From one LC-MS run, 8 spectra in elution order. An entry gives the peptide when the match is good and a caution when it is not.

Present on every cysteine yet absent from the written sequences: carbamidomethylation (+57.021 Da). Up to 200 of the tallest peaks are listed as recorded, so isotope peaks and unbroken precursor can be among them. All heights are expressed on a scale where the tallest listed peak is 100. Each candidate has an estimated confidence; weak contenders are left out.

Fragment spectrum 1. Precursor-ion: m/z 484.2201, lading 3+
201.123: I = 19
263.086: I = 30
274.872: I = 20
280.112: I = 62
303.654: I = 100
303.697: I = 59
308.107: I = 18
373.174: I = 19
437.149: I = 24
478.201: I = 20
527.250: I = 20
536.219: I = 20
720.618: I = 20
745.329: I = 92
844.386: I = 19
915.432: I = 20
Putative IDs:
- CFEVAVSMNHEK [99%]
Interpreted peaks:
527.25	y4
745.33	y6
373.17	y6(2+)
844.39	y7
915.43	y8
308.11	b2
437.15	b3
536.22	b4
280.11	a2

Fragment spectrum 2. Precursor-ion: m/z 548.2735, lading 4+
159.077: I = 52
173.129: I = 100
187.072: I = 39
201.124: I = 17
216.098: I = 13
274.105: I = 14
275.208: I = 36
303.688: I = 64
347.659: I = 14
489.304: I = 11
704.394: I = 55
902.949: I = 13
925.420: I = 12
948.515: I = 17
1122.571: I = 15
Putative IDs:
- GESLTSGEHAVSSPFSQVDKK [90%]
Interpreted peaks:
275.21	y2
489.30	y4
704.39	y6
948.52	y8
1122.57	y10
187.07	b2
274.11	b3
159.08	a2
173.13	int SL-CO
201.12	int SL
216.10	int SQ

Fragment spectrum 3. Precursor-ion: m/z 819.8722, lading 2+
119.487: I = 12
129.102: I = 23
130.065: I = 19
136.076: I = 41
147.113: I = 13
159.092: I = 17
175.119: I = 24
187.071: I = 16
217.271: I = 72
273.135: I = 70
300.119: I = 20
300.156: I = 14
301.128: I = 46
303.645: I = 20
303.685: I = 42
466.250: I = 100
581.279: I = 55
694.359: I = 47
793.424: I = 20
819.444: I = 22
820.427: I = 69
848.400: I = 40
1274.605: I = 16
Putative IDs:
- NWTEIM(ox)SAADIEDK [60%]
Interpreted peaks:
147.11	y1
848.40	y8
301.13	b2
129.10	y1-H2O
1274.61	y12-CH4SO
273.14	a2
159.09	imm. W
Likely interfering peptide: EGLM(ox)TTIHAYTGDQMVLDGPHR (3+), giving y1 175.12, b2 187.07, b3 300.16, y4 466.25, y5 581.28, y6 694.36

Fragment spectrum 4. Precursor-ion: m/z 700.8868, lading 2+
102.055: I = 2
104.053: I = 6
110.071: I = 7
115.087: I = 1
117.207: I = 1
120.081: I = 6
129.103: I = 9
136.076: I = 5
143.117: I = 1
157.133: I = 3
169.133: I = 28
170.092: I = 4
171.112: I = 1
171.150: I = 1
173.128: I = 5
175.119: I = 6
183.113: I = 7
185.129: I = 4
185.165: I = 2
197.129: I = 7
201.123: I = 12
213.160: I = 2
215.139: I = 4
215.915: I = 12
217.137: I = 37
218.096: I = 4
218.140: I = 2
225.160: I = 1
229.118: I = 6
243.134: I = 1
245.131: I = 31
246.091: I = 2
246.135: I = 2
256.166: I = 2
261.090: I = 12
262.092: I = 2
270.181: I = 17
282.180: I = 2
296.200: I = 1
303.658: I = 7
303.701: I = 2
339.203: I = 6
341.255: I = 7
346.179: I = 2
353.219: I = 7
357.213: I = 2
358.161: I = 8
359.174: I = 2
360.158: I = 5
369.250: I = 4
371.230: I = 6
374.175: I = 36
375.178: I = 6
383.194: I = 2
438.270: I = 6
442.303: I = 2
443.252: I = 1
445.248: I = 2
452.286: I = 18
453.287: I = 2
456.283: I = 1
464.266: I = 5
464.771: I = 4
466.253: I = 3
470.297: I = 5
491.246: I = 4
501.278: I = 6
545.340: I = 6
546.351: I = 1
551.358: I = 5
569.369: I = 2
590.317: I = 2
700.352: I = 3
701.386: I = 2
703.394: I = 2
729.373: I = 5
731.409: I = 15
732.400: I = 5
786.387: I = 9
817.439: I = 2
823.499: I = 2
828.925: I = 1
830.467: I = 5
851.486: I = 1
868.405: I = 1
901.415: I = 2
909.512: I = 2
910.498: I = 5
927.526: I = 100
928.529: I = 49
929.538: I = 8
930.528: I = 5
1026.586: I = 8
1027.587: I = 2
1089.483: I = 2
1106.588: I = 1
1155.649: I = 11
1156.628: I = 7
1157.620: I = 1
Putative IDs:
- LDEIINLVSQEK [90%]
Interpreted peaks:
491.25	y4
590.32	y5
703.39	y6
817.44	y7
930.53	y8
229.12	b2
358.16	b3
129.10	y1-H2O
1026.59	y9-NH3
201.12	a2
102.06	imm. E
1027.59	y9-NH3 M+1

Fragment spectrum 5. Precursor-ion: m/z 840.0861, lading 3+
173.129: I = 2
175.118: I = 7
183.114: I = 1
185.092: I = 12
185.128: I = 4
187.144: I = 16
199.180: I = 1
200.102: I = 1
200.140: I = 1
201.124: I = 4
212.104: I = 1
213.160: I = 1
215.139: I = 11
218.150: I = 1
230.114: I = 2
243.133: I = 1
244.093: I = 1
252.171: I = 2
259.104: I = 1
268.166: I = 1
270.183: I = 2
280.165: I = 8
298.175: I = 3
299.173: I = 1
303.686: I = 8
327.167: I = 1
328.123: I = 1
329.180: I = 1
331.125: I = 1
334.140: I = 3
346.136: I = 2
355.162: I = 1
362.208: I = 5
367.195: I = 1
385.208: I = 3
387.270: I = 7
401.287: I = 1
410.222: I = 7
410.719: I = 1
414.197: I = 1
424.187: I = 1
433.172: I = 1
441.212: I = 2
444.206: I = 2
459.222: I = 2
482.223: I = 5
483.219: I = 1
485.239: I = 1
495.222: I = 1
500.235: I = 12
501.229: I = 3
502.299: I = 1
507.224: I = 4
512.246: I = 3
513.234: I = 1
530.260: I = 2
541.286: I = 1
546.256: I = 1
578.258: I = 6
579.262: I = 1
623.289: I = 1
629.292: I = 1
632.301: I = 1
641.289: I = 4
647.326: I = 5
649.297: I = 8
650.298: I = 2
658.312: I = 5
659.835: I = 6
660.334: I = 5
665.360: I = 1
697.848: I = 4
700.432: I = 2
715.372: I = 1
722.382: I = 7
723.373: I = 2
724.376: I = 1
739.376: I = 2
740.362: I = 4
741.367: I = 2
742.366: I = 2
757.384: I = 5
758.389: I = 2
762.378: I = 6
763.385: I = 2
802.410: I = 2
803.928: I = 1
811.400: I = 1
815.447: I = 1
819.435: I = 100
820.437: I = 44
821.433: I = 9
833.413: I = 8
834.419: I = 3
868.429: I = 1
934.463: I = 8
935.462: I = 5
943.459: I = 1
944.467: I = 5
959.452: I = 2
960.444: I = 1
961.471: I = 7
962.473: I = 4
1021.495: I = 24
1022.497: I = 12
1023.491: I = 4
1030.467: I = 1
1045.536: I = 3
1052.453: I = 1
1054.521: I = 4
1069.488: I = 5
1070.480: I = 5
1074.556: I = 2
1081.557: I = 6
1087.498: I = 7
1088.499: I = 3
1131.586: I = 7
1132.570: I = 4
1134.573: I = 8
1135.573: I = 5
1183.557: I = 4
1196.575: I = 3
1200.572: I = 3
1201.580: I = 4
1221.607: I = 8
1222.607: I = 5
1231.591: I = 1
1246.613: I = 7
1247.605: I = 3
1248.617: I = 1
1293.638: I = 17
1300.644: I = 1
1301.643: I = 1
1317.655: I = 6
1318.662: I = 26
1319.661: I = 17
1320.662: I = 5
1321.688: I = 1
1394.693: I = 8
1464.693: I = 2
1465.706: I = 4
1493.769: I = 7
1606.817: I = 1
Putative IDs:
- SGNSLAQVSDAGLPSISDPGYDLVR [99%]
Interpreted peaks:
175.12	y1
387.27	y3
502.30	y4
665.36	y5
722.38	y6
819.44	y7
410.22	y7(2+)
934.46	y8
1021.50	y9
1134.57	y10
1221.61	y11
1318.66	y12
659.84	y12(2+)
259.10	b3
346.14	b4
459.22	b5
530.26	b6
658.31	b7
757.38	b8
959.45	b10
1030.47	b11
1087.50	b12
1200.57	b13
802.41	y7-NH3
1300.64	y12-H2O
1301.64	y12-NH3
328.12	b4-H2O
441.21	b5-H2O
512.25	b6-H2O
513.23	b6-NH3
641.29	b7-NH3
739.38	b8-H2O
740.36	b8-NH3
1069.49	b12-H2O
1070.48	b12-NH3
1183.56	b13-NH3
173.13	int SL-CO
183.11	int SL-H2O
185.09	int PS
185.13	int LA
200.10	int AQ
201.12	int SL
213.16	int LV
244.09	int DAG
268.17	int GLP
280.17	int LPS-H2O
298.18	int LPS
299.17	int AQV
331.13	int SDAG
385.21	int PSIS
433.17	int DPGY
500.24	int PSISD
546.26	int PGYDL
660.33	y12(2+) M+1
741.37	b8-NH3 M+1
758.39	b8 M+1
820.44	y7 M+1
821.43	y7 M+2
935.46	y8 M+1
1022.50	y9 M+1
1088.50	b12 M+1
1135.57	y10 M+1
1201.58	b13 M+1
1222.61	y11 M+1
1319.66	y12 M+1
1320.66	y12 M+2

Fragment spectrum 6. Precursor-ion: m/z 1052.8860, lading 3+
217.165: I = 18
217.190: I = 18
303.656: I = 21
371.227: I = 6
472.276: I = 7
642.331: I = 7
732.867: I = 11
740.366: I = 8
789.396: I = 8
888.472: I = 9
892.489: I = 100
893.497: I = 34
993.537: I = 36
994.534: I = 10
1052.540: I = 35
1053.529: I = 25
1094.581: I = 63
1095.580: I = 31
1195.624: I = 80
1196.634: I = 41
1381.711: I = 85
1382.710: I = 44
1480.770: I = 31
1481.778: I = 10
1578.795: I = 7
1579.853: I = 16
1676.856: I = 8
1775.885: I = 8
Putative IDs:
- VKDGKDILDTDTYIVVWTTTPFTITASR [90%]
Interpreted peaks:
892.49	y8
993.54	y9
1094.58	y10
1195.62	y11
1381.71	y12
1480.77	y13
1579.85	y14
732.87	b13(2+)
789.40	b14(2+)
1676.86	b15
888.47	b16(2+)
642.33	b12-H2O(2+)
893.50	y8 M+1
994.53	y9 M+1
1095.58	y10 M+1
1196.63	y11 M+1
1382.71	y12 M+1
1481.78	y13 M+1

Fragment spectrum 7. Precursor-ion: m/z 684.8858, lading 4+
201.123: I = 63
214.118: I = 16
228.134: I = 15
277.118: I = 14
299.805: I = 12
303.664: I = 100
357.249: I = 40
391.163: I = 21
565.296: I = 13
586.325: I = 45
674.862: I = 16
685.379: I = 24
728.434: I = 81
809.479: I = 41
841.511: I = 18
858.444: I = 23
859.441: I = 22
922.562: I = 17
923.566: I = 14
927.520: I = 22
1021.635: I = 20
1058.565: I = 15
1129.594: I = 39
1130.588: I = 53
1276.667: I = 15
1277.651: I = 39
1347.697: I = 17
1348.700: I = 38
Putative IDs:
- LLRPDTILVSIM(ox)AVNNEIGSVQPIK [90%]
Interpreted peaks:
357.25	y3
728.43	y7
841.51	y8
858.44	y16(2+)
809.48	b7
922.56	b8
1021.64	b9
923.57	b8 M+1
Likely interfering peptide: TVFENIAFAMEVIGEKPR (3+), giving b2 201.12, y5 586.33, y8 927.52, y9 1058.57, y10 1129.59, y11 1276.67, y12 1347.70

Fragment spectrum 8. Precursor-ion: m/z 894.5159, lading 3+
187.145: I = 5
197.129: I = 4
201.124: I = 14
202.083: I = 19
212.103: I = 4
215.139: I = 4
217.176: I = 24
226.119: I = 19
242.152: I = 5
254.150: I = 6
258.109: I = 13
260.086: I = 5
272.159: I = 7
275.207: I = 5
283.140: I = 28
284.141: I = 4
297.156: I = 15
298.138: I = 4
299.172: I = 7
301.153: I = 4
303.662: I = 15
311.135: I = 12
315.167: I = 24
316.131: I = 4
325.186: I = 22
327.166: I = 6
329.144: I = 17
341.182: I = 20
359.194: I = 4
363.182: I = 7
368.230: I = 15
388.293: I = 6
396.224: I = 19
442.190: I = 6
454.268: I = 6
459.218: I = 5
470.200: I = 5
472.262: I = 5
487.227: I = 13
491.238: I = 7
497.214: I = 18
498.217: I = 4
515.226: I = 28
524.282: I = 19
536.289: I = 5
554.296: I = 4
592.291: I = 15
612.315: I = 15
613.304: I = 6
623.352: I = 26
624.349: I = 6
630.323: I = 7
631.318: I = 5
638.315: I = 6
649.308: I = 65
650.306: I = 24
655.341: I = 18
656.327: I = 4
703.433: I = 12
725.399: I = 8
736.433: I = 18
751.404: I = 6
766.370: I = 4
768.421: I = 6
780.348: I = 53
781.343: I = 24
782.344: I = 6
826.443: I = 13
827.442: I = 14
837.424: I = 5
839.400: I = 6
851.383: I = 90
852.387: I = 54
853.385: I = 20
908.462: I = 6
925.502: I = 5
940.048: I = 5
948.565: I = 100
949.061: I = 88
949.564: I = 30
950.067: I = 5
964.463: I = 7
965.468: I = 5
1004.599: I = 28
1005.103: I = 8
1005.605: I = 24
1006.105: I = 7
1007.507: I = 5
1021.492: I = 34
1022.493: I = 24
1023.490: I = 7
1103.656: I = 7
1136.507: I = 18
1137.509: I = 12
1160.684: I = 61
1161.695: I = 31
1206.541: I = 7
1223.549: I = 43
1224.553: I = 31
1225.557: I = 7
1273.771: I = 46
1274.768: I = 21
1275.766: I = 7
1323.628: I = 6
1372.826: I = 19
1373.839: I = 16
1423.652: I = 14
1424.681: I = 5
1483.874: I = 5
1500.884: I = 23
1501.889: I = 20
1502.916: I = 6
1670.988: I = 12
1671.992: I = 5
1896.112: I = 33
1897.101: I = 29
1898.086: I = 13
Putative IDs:
- NSLSGLTIPQGIQVIGVTTVSEVLKK [99%]
Interpreted peaks:
275.21	y2
388.29	y3
703.43	y6
1004.60	y9
1103.66	y10
1160.68	y11
1273.77	y12
1372.83	y13
1500.88	y14
1670.99	y16
1896.11	y18
948.57	y18(2+)
202.08	b2
315.17	b3
459.22	b5
1483.87	y14-NH3
940.05	y18-NH3(2+)
297.16	b3-H2O
298.14	b3-NH3
442.19	b5-NH3
554.30	b6-H2O
655.34	b7-H2O
656.33	b7-NH3
768.42	b8-H2O
254.15	int GLT-H2O
272.16	int GLT
283.14	int PQG
299.17	int QGI
359.19	int SGLT
396.22	int IPQG
524.28	int PQGIQ
623.35	int PQGIQV
284.14	int PQG M+1
949.06	y18(2+) M+1
949.56	y18(2+) M+2
950.07	y18(2+) M+3
1005.61	y9 M+1
1161.70	y11 M+1
1274.77	y12 M+1
1275.77	y12 M+2
1373.84	y13 M+1
1501.89	y14 M+1
1671.99	y16 M+1
1897.10	y18 M+1
Likely interfering peptide: EAGAWPVQFGTITVSDGIAMGTQGMR (3+), giving b3 258.11, b4 329.14, y3 363.18, y4 491.24, b5 515.23, y6 649.31, y7 780.35, b8 839.40, y8 851.38, y9 964.46, y10 1021.49, y12 1223.55

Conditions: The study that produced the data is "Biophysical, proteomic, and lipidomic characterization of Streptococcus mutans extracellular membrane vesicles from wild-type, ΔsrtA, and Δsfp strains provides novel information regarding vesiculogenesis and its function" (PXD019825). Sample species: Streptococcus mutans serotype C. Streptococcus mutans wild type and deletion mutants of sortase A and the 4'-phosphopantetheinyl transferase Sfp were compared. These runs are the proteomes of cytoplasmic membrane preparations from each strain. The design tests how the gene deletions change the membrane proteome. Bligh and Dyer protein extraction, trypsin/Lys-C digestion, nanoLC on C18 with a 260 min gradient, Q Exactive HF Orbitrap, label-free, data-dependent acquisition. Sample details: material: cytoplasmic membrane; medium: Terleckyj defined medium; genotype: wild type. enzyme=trypsin. Instrument for these spectra: Q Exactive HF.